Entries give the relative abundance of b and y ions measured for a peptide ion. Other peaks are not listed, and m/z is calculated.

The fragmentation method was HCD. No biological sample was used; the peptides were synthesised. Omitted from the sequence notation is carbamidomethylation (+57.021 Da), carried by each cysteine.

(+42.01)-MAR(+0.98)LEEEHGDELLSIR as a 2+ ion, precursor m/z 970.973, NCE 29
m_z = 175.119, y = 17.00, ann = y1; m_z = 245.095, y = 15.00, ann = b2; m_z = 375.235, y = 37.01, ann = y3; m_z = 402.181, y = 34.01, ann = b3; m_z = 488.319, y = 14.00, ann = y4; m_z = 520.280, y = 12.00, ann = y9++; m_z = 601.403, y = 14.00, ann = y5; m_z = 713.844, y = 31.01, ann = y12++;
m_z = 730.446, y = 15.00, ann = y6; m_z = 770.386, y = 100.00, ann = y13++; m_z = 884.447, y = 17.00, ann = y15++; m_z = 902.494, y = 73.00, ann = y8; m_z = 1039.553, y = 91.02, ann = y9; m_z = 1168.596, y = 40.99, ann = y10; m_z = 1297.638, y = 58.01, ann = y11; m_z = 1426.681, y = 81.01, ann = y12;
m_z = 1539.765, y = 46.00, ann = y13

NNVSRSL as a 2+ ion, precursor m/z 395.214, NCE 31
m_z = 132.102, y = 9.00, ann = y1; m_z = 219.134, y = 7.00, ann = y2; m_z = 229.093, y = 20.00, ann = b2; m_z = 328.162, y = 2.00, ann = b3; m_z = 329.667, y = 2.00, ann = b6++; m_z = 375.235, y = 17.00, ann = y3; m_z = 462.267, y = 100.00, ann = y4; m_z = 561.336, y = 46.00, ann = y5;
m_z = 675.378, y = 13.00, ann = y6

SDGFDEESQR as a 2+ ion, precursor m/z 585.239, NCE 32
m_z = 175.119, y = 10.00, ann = y1; m_z = 203.066, y = 35.01, ann = b2; m_z = 260.088, y = 33.01, ann = b3; m_z = 303.178, y = 5.00, ann = y2; m_z = 390.210, y = 22.00, ann = y3; m_z = 407.156, y = 3.00, ann = b4; m_z = 455.699, y = 2.00, ann = y7++; m_z = 519.252, y = 29.00, ann = y4;
m_z = 522.183, y = 2.00, ann = b5; m_z = 648.295, y = 41.99, ann = y5; m_z = 763.322, y = 100.00, ann = y6; m_z = 910.390, y = 16.00, ann = y7; m_z = 967.412, y = 45.00, ann = y8; m_z = 1082.438, y = 3.00, ann = y9

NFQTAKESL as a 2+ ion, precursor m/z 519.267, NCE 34
m_z = 132.102, y = 48.00, ann = y1; m_z = 219.134, y = 45.00, ann = y2; m_z = 262.119, y = 50.98, ann = b2; m_z = 348.177, y = 7.00, ann = y3; m_z = 390.177, y = 31.01, ann = b3; m_z = 462.245, y = 4.00, ann = y8++; m_z = 476.271, y = 75.98, ann = y4; m_z = 491.225, y = 8.00, ann = b4;
m_z = 547.309, y = 58.01, ann = y5; m_z = 648.356, y = 100.00, ann = y6; m_z = 776.415, y = 49.00, ann = y7; m_z = 819.400, y = 15.00, ann = b7; m_z = 906.432, y = 11.00, ann = b8